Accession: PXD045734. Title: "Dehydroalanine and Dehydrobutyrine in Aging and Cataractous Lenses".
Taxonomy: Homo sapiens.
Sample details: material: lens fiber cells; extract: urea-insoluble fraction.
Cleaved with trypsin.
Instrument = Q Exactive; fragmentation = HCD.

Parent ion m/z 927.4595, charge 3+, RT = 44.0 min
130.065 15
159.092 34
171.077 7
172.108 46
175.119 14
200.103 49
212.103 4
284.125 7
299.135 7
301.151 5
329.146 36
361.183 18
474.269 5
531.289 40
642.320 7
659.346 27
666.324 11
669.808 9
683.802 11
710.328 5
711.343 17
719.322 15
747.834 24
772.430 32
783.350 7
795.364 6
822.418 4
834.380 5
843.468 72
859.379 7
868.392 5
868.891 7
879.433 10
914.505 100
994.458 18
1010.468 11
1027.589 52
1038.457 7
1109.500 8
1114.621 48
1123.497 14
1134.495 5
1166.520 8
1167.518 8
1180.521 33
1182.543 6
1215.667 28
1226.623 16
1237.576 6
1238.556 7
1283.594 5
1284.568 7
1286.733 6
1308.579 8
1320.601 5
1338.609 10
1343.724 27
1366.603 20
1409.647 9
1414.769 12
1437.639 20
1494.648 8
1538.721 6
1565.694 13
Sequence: (cam)-AAEPERPADEGWAGATSLAALQGLGER, 0.60
Fragment matches: 159.092 imm W; 172.108 a2; 175.119 y1; 200.103 b2; 284.125 int. PAD; 301.151 a3; 329.146 b3; 361.183 y3; 474.269 y4; 531.289 y5; 642.320 y6-NH3; 659.346 y6; 666.324 int. PERPAD; 683.802 b12^2+; 711.343 b6; 719.322 b13^2+; 747.834 b14^2+; 772.430 y7; 783.350 b15^2+; 843.468 y8; 868.392 b17-H2O^2+; 868.891 b17-H2O^2+ isotope; 879.433 b8; 914.505 y9; 994.458 b9; 1027.589 y10; 1114.621 y11; 1123.497 b10; 1180.521 b11; 1215.667 y12; 1226.623 y24^2+; 1338.609 a12; 1343.724 y14; 1366.603 b12; 1409.647 a13; 1414.769 y15; 1437.639 b13; 1494.648 b14; 1565.694 b15